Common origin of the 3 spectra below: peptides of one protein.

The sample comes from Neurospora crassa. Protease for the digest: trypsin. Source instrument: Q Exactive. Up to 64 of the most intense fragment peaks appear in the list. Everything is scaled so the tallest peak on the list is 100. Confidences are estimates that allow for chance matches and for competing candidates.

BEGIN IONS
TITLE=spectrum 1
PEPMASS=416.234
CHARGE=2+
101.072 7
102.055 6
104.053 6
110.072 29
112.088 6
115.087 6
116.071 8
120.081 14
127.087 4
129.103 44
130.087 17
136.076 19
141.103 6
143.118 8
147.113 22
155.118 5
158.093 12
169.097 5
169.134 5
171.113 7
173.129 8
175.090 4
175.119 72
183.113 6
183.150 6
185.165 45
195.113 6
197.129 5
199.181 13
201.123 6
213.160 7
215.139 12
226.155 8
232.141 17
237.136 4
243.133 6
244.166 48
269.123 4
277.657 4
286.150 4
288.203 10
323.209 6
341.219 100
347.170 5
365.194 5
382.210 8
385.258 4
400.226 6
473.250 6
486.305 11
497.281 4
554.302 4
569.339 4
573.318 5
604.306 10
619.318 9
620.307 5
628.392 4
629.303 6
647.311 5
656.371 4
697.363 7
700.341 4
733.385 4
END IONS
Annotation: 129.10 y1-H2O, 130.09 y1-NH3, 136.08 immonium Y, 147.11 y1, 185.17 a2, 213.16 b2, 226.16 y2-H2O, 244.17 y2, 323.21 y3-H2O, 341.22 y3
Proposed peptide: IVYDPPK (0.90)

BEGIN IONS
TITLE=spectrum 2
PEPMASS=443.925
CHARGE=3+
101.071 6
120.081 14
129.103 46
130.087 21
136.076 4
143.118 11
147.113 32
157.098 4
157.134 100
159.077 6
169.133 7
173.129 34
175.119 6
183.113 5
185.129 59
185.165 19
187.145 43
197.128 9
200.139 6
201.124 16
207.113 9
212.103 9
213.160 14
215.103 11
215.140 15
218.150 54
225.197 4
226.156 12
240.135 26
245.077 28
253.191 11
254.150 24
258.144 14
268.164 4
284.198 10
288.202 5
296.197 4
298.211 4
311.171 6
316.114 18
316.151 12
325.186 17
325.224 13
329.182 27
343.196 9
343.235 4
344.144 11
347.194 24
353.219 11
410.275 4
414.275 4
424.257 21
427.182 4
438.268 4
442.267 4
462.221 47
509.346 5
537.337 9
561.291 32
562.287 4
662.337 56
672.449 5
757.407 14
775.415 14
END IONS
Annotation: 129.10 y1-H2O, 130.09 y1-NH3, 147.11 y1, 157.10 internal VG, 157.13 a2, 159.08 internal GT, 185.13 b2, 185.17 internal LV-CO, 187.15 internal TI-CO, 197.13 internal TI-H2O, 200.14 y2-H2O, 201.12 y2-NH3, 213.16 internal LV, 215.10 internal VD, 215.14 internal TI, 218.15 y2, 240.14 internal VGT-H2O, 245.08 internal DE, 258.14 internal VGT, 284.20 b3, 316.11 internal DEA, 316.15 internal TVD, 329.18 y3-H2O, 344.14 internal VDE, 347.19 y3, 414.28 a5, 424.26 b5-H2O, 442.27 b5, 462.22 y4, 537.34 b6-H2O, 561.29 y5, 662.34 y6, 757.41 y7-H2O, 775.42 y7
Proposed peptide: ALVGTILTVDEAK (0.99)

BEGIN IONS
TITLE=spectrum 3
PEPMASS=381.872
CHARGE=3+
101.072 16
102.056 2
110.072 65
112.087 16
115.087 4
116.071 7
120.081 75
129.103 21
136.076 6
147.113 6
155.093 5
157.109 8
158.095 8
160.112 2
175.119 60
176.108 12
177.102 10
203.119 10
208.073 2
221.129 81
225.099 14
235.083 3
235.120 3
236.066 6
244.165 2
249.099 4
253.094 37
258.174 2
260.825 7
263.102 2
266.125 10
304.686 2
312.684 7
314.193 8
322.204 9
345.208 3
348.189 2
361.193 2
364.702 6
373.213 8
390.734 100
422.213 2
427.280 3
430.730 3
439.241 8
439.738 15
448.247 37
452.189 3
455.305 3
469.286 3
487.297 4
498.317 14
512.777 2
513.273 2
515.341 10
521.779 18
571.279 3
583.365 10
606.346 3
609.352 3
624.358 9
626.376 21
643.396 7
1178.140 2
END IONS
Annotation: 101.07 immonium Q, 110.07 immonium H, 112.09 immonium R-NH3, 120.08 immonium F, 157.11 y1-H2O, 158.10 y1-NH3, 175.12 y1, 221.13 a2, 225.10 internal DH-CO, 253.09 internal DH, 258.17 y4^2, 260.83 y6^3, 263.10 internal FD, 266.13 internal HQ, 314.19 y2-NH3, 322.20 y5^2, 348.19 y8^3, 390.73 y6^2, 427.28 y3-NH3, 439.24 y7-H2O^2, 439.74 y7-NH3^2, 448.25 y7^2, 452.19 internal DHQA, 469.29 internal QALR, 498.32 y4-NH3, 512.78 y8-H2O^2, 513.27 y8-NH3^2, 515.34 y4, 521.78 y8^2, 626.38 y5-NH3, 643.40 y5
Proposed peptide: TFDHQALRR (0.99)

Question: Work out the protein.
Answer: Cytochrome c1, heme protein, mitochondrial (cyt-1, P07142).

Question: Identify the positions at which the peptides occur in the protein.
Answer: TFDHQALRR (93-101), ALVGTILTVDEAK (123-135), IVYDPPK (309-315).

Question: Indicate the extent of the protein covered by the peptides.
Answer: 29 of its 332 residues (9%).